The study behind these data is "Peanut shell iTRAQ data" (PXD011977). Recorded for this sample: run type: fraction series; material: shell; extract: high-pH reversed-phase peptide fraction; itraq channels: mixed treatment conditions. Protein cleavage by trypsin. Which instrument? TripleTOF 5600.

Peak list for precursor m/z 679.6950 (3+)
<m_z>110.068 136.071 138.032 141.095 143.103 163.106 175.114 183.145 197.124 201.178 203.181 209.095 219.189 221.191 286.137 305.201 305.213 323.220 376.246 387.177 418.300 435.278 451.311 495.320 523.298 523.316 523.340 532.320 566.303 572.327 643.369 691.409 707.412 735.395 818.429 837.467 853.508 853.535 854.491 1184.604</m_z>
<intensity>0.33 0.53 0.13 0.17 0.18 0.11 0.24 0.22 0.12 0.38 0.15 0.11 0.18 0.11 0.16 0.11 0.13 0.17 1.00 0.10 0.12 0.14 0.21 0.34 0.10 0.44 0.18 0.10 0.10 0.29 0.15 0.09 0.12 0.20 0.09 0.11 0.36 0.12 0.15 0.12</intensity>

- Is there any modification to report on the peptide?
  Yes (an iTRAQ 8-plex tag on the N-terminus and deamidation on N4).

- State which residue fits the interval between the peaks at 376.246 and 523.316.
  It works out to 147.070, which fits phenylalanine (F) (residue mass 147.068).

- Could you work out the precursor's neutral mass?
  The m/z less the proton mass (1.00728), all multiplied by 3, is 2036.063 Da.

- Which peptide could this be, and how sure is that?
  [iTRAQ8plex]-AFPN[Deamidated]TYGQPLAHFLR [fairly confident, 95%]

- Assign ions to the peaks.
  cleaved tag 305.213, b1 376.246, y3 435.278, a2 495.320, b2 523.316, y4 572.327, y5 643.369, b4 735.395, b5-18 818.429, y7 853.508, b8 1184.604

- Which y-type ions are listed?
  y3, y4, y5 and y7.

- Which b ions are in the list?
  b1, b2, b4 and b8.

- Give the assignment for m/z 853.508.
  What appears at m/z 853.508 is y7, namely the last 7 residues (PLAHFLR), charge 1+.

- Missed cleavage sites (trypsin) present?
  Zero missed sites.